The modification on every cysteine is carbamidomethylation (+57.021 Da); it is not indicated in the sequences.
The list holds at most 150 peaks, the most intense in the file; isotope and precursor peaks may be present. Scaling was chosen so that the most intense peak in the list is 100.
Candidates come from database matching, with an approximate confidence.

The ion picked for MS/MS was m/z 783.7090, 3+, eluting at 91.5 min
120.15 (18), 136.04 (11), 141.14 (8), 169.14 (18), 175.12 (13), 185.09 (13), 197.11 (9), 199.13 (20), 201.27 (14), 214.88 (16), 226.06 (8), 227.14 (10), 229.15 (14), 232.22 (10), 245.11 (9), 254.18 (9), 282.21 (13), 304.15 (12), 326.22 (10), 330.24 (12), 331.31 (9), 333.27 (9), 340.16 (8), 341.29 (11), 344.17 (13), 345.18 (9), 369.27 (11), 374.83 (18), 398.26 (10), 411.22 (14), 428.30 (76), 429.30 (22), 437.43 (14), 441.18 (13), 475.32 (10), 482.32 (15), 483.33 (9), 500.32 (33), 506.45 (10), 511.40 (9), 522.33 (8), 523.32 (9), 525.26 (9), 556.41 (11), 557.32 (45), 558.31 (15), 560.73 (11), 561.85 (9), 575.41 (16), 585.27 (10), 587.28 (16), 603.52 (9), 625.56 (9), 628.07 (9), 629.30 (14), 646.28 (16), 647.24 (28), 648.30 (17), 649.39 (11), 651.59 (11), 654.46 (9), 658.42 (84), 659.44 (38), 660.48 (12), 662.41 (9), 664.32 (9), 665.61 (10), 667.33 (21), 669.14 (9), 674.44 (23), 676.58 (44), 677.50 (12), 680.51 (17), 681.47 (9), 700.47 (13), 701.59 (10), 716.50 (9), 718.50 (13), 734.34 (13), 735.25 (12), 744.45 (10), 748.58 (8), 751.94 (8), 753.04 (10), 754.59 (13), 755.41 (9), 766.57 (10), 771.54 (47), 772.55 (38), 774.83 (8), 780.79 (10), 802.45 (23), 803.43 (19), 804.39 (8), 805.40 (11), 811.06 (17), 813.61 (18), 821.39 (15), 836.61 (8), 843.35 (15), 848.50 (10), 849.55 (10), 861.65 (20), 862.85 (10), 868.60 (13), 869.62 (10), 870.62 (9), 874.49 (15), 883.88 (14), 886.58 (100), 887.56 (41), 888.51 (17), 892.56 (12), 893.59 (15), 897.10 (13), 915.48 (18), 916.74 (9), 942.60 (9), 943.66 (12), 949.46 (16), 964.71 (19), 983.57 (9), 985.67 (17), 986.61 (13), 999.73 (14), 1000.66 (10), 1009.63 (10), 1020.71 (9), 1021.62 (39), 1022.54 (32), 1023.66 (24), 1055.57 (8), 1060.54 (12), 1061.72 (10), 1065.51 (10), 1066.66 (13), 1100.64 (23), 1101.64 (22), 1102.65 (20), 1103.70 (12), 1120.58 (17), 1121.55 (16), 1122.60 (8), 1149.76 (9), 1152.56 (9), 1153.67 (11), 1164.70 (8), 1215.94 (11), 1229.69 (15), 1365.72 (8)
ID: DPSSLFSSAEVEDVDLTEPVGR
Chance of being right: 0.98
Other possibilities: none
Calculated mass: 2348.1020 Da | Precursor error: +1.4 ppm | Matched intensity: 35% | Cleavages seen: 16 of 21 | Protein match: RING-type domain-containing protein (TGME49_231930, S8GK70) | Position in protein: 655-676 | Protein's organism: Toxoplasma gondii
Assigned peaks:
immonium F 120.15
y1 175.12
y2 232.22
b3-18 282.21
y3 331.31
y4 428.30
y4 M+1 429.30
b5-18 482.32
b5 500.32
y5 557.32
y5 M+1 558.31
b12^2 625.56
y6 658.42
y6 M+1 659.44
b7 734.34
y7 771.54
b8 821.39
b9-18 874.49
y8 886.58
y8 M+1 887.56
b9 892.56
b17^2 897.10
y9 985.67
y9 M+1 986.61
b10 1021.62
b10 M+1 1022.54
y10 1100.64
b11 1120.58
y11 1229.69

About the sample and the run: The sample originates from Toxoplasma gondii. The proteins underwent trypsin digestion. Data acquired on Orbitrap Eclipse. Low-resolution MS/MS; allow 0.5 m/z on fragment masses.